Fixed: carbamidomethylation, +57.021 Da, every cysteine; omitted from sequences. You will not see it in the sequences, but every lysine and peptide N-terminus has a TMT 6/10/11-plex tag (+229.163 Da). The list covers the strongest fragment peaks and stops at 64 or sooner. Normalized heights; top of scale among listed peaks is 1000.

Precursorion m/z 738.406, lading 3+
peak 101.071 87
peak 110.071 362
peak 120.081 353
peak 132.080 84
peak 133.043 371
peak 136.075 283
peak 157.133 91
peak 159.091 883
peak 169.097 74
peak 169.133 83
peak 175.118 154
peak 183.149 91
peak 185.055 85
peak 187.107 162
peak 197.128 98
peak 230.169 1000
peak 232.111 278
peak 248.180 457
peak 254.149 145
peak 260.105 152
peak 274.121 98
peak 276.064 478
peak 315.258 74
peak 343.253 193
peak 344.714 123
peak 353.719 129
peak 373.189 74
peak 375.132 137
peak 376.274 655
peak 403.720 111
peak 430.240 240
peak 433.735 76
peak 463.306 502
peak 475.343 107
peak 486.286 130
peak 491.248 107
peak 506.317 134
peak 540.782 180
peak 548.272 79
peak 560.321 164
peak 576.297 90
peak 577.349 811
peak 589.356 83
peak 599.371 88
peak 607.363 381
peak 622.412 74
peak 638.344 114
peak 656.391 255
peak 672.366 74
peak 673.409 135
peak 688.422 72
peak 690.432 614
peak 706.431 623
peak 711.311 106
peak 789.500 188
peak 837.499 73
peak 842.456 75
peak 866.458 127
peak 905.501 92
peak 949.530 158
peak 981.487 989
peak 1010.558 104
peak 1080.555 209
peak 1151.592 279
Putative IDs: {"LYTVCDVALCVINSK": "99%"}
PTMs: only the fixed ones
Formula: C92[13C]8H167N21[15N]2O28S2
Intensity explained: 62%
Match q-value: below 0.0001
Protein's organism: Mus musculus
Order not fixed by the main ion series: none
Explained peaks: 133.043 -> imm. C(cam), 136.075 -> imm. Y, 230.169 -> whole tag, 232.111 -> int. VC-CO, 260.105 -> int. VC, 274.121 -> int. LC, 276.064 -> int. CD, 315.258 -> a1, 343.253 -> b1, 373.189 -> int. LCV, 375.132 -> int. VCD, 376.274 -> y1, 463.306 -> y2, 506.317 -> b2, 560.321 -> y3-NH3, 577.349 -> y3, 589.356 -> b3-H2O, 607.363 -> b3, 673.409 -> y4-NH3, 688.422 -> b4-H2O, 690.432 -> y4, 706.431 -> b4, 789.500 -> y5, 866.458 -> b5, 949.530 -> y6, 981.487 -> b6, 1080.555 -> b7, 1151.592 -> b8

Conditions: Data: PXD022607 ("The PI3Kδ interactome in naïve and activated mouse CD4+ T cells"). Species: Mus musculus. Sample details: material: CD4+ T cell blasts; extract: streptavidin affinity purification; mixed: p110δ-AviTag vs control pull-down, unstimulated vs TCR-stimulated. The digesting enzyme was trypsin. For these measurements the instrument was Q Exactive Plus and fragmentation was done by HCD.